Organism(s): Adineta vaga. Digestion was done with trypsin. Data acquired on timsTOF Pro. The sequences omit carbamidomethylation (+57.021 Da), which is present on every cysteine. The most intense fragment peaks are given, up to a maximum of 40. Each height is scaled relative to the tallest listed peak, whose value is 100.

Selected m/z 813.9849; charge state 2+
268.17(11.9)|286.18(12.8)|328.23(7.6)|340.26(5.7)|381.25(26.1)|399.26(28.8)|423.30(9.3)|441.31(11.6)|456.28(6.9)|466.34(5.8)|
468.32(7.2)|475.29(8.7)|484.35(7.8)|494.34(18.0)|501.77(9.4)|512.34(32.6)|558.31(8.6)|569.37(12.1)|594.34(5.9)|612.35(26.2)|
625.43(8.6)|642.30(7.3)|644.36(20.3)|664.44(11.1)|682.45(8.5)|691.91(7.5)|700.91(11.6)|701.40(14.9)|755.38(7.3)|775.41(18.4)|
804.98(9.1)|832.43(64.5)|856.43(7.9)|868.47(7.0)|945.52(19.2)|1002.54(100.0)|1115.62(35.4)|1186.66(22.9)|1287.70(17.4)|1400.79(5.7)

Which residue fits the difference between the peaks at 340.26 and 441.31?
Peak-to-peak difference 101.05; matches threonine (T), residue mass 101.05.

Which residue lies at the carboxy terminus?
K = lysine.

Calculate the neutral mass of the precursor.
From (m/z − 1.00728) × 2 we get 1625.955 Da.

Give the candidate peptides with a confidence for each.
ILLTAIGIGYHNLTK
Probability correct: 99%
Lower-ranked matches: none in contention

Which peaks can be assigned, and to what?
y4 (475.29); y5 (612.35); y6 (775.41); y7 (832.43); y8 (945.52); y9 (1002.54); y9^2 (501.77); y10 (1115.62); y10^2 (558.31); y11 (1186.66); y12 (1287.70); y12^2 (644.36); y13 (1400.79); y13^2 (700.91); b3 (340.26); b4 (441.31); b5 (512.34); b6 (625.43); b7 (682.45); y5-18 (594.34); b4-18 (423.30); b5-18 (494.34); b7-18 (664.44); a5 (484.35); precursor-18^2 (804.98); int. LTA-18 (268.17); int. LTA (286.18); int. LLTA (399.26); y13^2 iso1 (701.40)

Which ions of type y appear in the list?
y4, y5, y6, y7, y8, y9, y10, y11, y12 and y13.

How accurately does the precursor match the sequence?
The theoretical value, m/z 813.9825, yields a relative error of +2.9 ppm.